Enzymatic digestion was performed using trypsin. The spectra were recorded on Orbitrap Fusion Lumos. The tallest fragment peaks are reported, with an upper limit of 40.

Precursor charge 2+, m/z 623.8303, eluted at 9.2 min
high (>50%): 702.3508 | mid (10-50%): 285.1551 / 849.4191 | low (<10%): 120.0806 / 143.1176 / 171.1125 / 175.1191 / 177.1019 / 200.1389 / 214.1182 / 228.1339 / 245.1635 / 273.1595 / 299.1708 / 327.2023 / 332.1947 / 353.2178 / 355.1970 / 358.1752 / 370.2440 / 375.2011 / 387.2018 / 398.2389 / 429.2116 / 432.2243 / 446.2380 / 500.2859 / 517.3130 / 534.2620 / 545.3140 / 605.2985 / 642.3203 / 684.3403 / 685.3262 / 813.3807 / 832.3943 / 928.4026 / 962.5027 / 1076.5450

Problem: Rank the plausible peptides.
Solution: AVNLFPAGTNSR
Assignment confidence: 0.99
Not ruled out: -

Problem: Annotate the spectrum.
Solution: 175.1191: y1, 534.2620: y5, 605.2985: y6, 702.3508: y7, 849.4191: y8, 962.5027: y9, 1076.5450: y10, 171.1125: b2, 285.1551: b3, 398.2389: b4, 684.3403: y7-H2O, 685.3262: y7-NH3, 832.3943: y8-NH3, 143.1176: a2, 370.2440: a4, 200.1389: internal NL-CO, 214.1182: internal VN, 228.1339: internal NL, 327.2023: internal VNL, 375.2011: internal NLF, 120.0806: imm F

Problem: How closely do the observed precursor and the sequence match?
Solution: theoretical_mz=623.8306; error=-0.4 ppm.

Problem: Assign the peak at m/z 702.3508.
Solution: m/z 702.3508 = y7; the last 7 residues (PAGTNSR), charge 1+.